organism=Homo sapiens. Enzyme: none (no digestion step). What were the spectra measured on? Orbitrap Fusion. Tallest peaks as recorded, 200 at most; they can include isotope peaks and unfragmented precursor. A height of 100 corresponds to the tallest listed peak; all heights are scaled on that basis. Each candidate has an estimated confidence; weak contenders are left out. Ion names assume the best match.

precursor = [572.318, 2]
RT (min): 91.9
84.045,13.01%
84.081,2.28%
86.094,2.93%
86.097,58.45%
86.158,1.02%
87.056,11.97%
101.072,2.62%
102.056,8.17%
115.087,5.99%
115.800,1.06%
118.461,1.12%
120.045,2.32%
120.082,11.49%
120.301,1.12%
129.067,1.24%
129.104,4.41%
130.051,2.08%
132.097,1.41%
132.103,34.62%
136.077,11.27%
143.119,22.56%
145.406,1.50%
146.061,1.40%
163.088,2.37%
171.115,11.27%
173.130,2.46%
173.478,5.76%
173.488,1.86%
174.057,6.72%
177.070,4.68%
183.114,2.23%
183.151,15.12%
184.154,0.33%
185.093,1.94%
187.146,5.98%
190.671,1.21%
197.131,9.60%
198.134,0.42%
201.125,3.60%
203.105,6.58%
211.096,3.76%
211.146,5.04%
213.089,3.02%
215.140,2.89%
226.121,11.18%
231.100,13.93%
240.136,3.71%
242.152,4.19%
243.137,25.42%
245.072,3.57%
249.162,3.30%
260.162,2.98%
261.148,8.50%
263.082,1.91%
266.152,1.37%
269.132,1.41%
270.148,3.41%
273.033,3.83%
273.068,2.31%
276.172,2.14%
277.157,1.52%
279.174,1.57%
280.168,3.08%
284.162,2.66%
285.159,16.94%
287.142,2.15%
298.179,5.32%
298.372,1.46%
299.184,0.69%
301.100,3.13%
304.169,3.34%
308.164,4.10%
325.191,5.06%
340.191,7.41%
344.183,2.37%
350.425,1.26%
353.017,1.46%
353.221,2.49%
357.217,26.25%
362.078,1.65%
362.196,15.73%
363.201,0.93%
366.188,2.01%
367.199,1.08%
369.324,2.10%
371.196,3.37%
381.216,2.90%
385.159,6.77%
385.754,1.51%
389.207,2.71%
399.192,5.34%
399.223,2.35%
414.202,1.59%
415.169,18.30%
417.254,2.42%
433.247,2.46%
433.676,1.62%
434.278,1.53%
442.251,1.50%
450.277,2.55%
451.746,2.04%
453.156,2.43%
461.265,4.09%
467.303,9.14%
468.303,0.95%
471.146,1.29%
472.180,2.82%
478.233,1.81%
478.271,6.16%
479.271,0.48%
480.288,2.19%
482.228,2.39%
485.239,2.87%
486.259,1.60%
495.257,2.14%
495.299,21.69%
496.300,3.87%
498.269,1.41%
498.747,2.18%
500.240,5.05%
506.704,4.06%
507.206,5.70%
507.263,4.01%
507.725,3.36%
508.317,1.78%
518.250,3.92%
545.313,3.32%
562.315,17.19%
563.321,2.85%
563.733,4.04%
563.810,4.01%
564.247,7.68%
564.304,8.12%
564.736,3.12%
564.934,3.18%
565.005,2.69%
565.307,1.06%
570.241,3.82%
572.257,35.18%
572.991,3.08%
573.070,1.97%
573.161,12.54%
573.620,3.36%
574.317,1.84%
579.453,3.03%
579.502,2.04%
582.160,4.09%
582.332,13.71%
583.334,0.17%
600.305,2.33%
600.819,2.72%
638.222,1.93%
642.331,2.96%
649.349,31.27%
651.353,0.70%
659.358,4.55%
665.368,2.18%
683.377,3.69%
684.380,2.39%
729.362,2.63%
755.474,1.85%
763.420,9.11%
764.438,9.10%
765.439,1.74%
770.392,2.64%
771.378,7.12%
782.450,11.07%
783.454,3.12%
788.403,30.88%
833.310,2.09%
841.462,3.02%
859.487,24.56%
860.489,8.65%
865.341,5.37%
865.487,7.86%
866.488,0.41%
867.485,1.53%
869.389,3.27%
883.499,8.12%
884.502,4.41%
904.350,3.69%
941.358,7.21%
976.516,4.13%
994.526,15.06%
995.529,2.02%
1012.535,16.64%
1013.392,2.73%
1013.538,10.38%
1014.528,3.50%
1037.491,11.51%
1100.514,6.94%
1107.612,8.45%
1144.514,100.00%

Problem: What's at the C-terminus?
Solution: Leucine or isoleucine, written L/I.

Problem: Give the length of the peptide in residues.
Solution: 11 residues.

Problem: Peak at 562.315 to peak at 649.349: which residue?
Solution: Spacing 87.034 -> serine (S), residue mass 87.032.

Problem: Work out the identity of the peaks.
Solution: 132.103 (y1 +L); 261.148 (y2 +E); 362.196 (y3 +T); 461.265 (y4 +V); 562.315 (y5 +T); 649.349 (y6 +S); 859.487 (y8 +PI); 171.115 (b2 +GL); 285.159 (b3 +N); 495.299 (b5 +PI); 582.332 (b6 +S); 683.377 (b7 +T); 782.450 (b8 +V); 883.499 (b9 +T); 1012.535 (b10 +E); 243.137 (y2-18); 344.183 (y3-18); 478.271 (b5-17); 665.368 (b7-18); 764.438 (b8-18); 865.487 (b9-18); 994.526 (b10-18); 143.119 (a2); 467.303 (a5); 563.810 (parent-17^2+); 173.130 (internal IS-28); 183.114 (internal IS-18); 183.151 (internal PI-28); 201.125 (internal IS); 203.105 (internal TE-28); 211.146 (internal PI); 213.089 (internal TE-18); 231.100 (internal TE); 280.168 (internal PIS-18); 298.179 (internal PIS); 325.191 (internal LNP); 389.207 (internal STVT); 84.045 (immonium E-18); 86.097 (immonium L/I); 87.056 (immonium N); 102.056 (immonium E); 184.154 (internal PI-28 isotope); 299.184 (internal PIS isotope); 363.201 (y3 isotope); 468.303 (a5 isotope); 479.271 (b5-17 isotope); 496.300 (b5 isotope); 563.321 (y5 isotope); 583.334 (b6 isotope); 684.380 (b7 isotope); 765.439 (b8-18 isotope); 783.454 (b8 isotope); 860.489 (y8 isotope); 866.488 (b9-18 isotope); 884.502 (b9 isotope); 995.529 (b10-18 isotope); 1013.538 (b10 isotope)

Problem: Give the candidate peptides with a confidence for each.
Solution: GLNPISTVTEL (almost certain, 99%)

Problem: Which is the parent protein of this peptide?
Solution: T-complex protein 1 subunit delta (CCT4, P50991), residues 470 to 480.

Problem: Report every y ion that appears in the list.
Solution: y1, y2, y3, y4, y5, y6 and y8.

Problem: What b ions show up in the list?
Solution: b2, b3, b5, b6, b7, b8, b9 and b10.